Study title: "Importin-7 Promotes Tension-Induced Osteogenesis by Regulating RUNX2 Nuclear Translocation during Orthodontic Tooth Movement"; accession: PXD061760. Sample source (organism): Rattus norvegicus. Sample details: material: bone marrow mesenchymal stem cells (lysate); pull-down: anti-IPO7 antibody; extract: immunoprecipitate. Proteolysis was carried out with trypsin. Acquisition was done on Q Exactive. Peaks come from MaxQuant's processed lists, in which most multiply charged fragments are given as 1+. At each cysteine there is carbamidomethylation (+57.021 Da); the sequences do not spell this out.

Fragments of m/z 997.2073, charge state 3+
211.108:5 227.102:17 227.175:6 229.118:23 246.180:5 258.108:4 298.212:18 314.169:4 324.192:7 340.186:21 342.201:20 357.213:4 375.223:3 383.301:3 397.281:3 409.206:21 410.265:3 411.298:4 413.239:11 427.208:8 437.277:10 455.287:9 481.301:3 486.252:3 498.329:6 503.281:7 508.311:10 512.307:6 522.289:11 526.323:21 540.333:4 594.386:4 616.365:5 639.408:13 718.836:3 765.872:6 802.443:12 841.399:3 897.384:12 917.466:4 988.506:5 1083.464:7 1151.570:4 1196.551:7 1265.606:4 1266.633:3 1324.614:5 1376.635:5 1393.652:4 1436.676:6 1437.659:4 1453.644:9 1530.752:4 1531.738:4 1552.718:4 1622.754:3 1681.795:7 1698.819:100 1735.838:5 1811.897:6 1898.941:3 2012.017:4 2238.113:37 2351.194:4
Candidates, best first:
#1 EVLLALLPELSIPAHQNYADWLQEVK | 99%
PTMs: none; Chemical formula: C139H217N33O40; Source protein: Ribosome-binding protein 1 (Rrbp1, F1M853); Residues: 1112-1137; Observed mass: 2988.600 Da; Residues whose order the peaks leave open: E1-V2, P8-E9, P13-A14, H15-Q16, V25-K26
Interpreted peaks:
246.180 y2
375.223 y3
503.281 y4
616.365 y5
802.443 y6
917.466 y7
988.506 y8
1151.570 y9
1265.606 y10
765.872 y12^2
1698.819 y14
1811.897 y15
1898.941 y16
2012.017 y17
2238.113 y19
2351.194 y20
229.118 b2
342.201 b3
455.287 b4
526.323 b5
639.408 b6
357.213 y3-H2O
486.252 y4-NH3
1376.635 y11-NH3
1681.795 y14-NH3
841.399 y14-NH3^2
211.108 b2-H2O
324.192 b3-H2O
437.277 b4-H2O
508.311 b5-H2O
498.329 a5
227.102 PE internal
227.175 LL internal
258.108 QE internal
298.212 LLA internal
340.186 LPE internal
397.281 VLLA internal
411.298 LLAL internal